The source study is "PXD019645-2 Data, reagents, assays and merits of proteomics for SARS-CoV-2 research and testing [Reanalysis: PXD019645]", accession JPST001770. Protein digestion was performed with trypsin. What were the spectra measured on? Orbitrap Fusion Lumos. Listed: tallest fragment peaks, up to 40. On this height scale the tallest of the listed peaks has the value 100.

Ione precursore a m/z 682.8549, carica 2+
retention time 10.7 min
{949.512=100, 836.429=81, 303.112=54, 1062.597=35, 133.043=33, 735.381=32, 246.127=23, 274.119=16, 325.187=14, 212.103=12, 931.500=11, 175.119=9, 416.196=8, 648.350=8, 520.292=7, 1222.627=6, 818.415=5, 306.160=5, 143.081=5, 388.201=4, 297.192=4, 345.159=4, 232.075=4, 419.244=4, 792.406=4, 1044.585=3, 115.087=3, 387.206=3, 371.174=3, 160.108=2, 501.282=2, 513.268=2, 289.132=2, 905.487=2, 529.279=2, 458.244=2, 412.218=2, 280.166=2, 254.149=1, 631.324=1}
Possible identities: {"AAC(cam)ILTSQTLMR": "very strong, 99%"}
Modifications: carbamidomethylation on C3
Theoretical neutral mass: 1363.6952 Da
Backbone bonds with an ion: 10 of 11
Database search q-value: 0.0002
Stretches of unproven order: none
Fragment annotation: 175.119 is y1, 306.160 is y2, 419.244 is y3, 520.292 is y4, 648.350 is y5, 735.381 is y6, 836.429 is y7, 949.512 is y8, 1062.597 is y9, 1222.627 is y10, 143.081 is b2, 303.112 is b3, 416.196 is b4, 529.279 is b5, 289.132 is y2-NH3, 631.324 is y5-NH3, 818.415 is y7-H2O, 931.500 is y8-H2O, 1044.585 is y9-H2O, 115.087 is a2, 388.201 is a4, 501.282 is a5, 232.075 is int(AC(cam)), 345.159 is int(AC(cam)I), 387.206 is int(C(cam)IL), 458.244 is int(AC(cam)IL), 133.043 is Imm-C(cam)